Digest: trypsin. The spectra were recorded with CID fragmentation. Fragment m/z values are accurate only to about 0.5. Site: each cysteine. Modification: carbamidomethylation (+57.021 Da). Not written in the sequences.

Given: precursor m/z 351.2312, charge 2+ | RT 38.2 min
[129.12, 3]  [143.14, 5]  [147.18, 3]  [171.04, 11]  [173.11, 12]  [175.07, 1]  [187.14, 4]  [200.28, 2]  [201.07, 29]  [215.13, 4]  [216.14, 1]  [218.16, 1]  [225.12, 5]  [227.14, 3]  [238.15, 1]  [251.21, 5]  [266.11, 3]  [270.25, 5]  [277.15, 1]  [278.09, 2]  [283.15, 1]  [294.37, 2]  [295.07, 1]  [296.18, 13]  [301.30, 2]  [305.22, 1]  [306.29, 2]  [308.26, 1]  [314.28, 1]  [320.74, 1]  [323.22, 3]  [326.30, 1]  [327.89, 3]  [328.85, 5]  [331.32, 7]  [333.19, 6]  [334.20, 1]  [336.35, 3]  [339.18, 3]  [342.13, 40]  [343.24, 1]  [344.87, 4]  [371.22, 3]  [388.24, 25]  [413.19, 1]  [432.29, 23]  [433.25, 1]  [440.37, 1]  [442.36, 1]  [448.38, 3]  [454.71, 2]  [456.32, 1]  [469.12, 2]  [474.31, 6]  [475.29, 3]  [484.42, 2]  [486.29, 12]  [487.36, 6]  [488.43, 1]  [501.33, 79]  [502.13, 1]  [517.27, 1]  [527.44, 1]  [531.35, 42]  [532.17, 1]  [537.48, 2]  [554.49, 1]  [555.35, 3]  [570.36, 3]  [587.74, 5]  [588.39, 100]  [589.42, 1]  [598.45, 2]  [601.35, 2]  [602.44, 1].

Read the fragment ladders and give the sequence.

With a charge of 2+, the precursor at m/z 351.2312 amounts to 700.448 Da as a neutral molecule.

y-ion series, C-terminus onward, starting at 19.018 (water plus a proton):
y1 147.18: +128.16 = K/Q
y3 331.32: +184.14 = a gap that may be A + L/I, or P + S (this step gives no order)
y4 432.29: +100.97 = T
y5 531.35: +99.06 = V
y6 588.39: +57.04 = G
From the last y ion to the intact peptide (MH+): 113.07 = L/I

In the b series, reading runs from the N-terminus and begins at a proton (1.007):
b2 171.04: +170.03 = a gap that may be A + V, or G + L/I (this step gives no order)
b3 270.25: +99.21 = V
b4 371.22: +100.97 = T
b6 555.35: +184.13 = a gap that may be A + L/I, or P + S (this step gives no order)
From the final b ion to the whole peptide (MH+ minus water): 128.09 = K/Q

These steps get as far as LGVT{184.13}(K/Q), leaving the gaps open. Leu and Ile weigh the same, so both are written L.

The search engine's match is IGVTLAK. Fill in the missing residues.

LA accounts for the 184.13 gap (calc. 184.121).
The peptide's calculated mass is 700.448 Da.

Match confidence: confident, 98%
Peak assignments: [(129.12, "y1-H2O+"), (143.14, "a2+"), (147.18, "y1+"), (171.04, "b2+"), (201.07, "y2-NH3+"), (270.25, "b3+"), (331.32, "y3+"), (342.13, "precursor-H2O++"), (371.22, "b4+"), (432.29, "y4+"), (433.25, "y4+ iso1"), (531.35, "y5+"), (532.17, "y5+ iso1"), (555.35, "b6+"), (570.36, "y6-H2O+"), (588.39, "y6+"), (589.42, "y6+ iso1")]